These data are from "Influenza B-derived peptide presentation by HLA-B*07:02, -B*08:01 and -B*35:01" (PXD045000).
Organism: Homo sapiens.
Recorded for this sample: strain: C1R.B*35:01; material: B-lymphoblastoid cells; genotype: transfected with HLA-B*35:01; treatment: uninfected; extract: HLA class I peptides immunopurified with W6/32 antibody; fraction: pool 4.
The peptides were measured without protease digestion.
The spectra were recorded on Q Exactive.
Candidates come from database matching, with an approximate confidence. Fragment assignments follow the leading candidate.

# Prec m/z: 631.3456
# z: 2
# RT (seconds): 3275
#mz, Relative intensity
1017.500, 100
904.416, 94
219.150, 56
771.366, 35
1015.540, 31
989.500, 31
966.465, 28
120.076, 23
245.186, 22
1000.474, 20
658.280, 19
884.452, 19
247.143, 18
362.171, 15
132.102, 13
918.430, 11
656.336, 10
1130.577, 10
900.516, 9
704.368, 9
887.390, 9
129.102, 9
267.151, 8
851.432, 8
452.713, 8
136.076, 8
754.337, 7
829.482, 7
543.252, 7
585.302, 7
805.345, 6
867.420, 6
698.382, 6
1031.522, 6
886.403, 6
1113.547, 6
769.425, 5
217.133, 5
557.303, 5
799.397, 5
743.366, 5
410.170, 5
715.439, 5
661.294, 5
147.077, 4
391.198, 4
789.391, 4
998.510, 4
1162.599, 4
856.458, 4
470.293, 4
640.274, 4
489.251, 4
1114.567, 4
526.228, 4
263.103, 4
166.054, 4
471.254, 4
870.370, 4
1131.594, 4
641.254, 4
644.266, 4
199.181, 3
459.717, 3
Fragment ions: y1 132.102, y2 245.186, y6 715.439, y7 829.482, y8 900.516, y9 1015.540, y10 1162.599, b2 247.143, b3 362.171, b6 661.294, b7 789.391, b8 904.416, b8^2 452.713, b9 1017.500, b10 1130.577, y9-NH3 998.510, b6-NH3 644.266, b8-H2O 886.403, b8-NH3 887.390, b9-NH3 1000.474, b10-NH3 1113.547, a2 219.150, a9 989.500, FD internal 263.103, NKDI internal 471.254
Peptide candidates:
  VFDANNKDILL (confidence 99%)
Mods: none | Calculated mass: 1260.6714 Da | Mass error: +4.2 ppm | Intensity explained: 61% | Cleavages seen: 10 of 10 | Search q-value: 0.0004 | Protein: Active breakpoint cluster region-related protein (ABR, Q12979) | Location: 697-707 | Organism: Homo sapiens | Observed mass: 1260.677 Da | Residues whose order the peaks leave open: none